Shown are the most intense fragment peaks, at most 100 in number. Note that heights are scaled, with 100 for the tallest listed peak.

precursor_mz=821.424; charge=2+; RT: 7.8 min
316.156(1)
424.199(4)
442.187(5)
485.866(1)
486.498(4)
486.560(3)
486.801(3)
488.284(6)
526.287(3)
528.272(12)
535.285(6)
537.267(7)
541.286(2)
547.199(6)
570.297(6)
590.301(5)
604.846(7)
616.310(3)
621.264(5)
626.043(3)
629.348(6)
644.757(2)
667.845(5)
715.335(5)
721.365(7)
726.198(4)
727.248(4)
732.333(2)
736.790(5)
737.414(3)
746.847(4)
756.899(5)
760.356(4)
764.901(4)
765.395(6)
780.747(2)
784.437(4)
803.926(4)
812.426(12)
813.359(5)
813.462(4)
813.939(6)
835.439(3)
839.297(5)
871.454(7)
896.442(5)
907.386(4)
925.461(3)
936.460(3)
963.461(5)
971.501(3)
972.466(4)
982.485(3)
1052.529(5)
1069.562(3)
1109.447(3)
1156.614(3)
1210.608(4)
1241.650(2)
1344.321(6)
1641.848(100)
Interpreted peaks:
570.30 → y5
784.44 → y7 +IT
871.45 → y8 +S
1069.56 → y10 +PT
535.29 → y10++
721.37 → y14++
971.50 → b10
1052.53 → y10-NH3
812.43 → p-H2O++
1641.85 → p
What it could be:
1. LSLDGSPTSITHGTQK (prob. 0.85)
Molecular formula: C69H116N20O26
Share of listed intensity explained: 42%
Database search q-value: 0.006
Measured neutral mass: 1640.833 Da
Stretches of unproven order: L1-S2, L3-S6, P7-T8, H12-K16

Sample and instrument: For digestion, trypsin was used.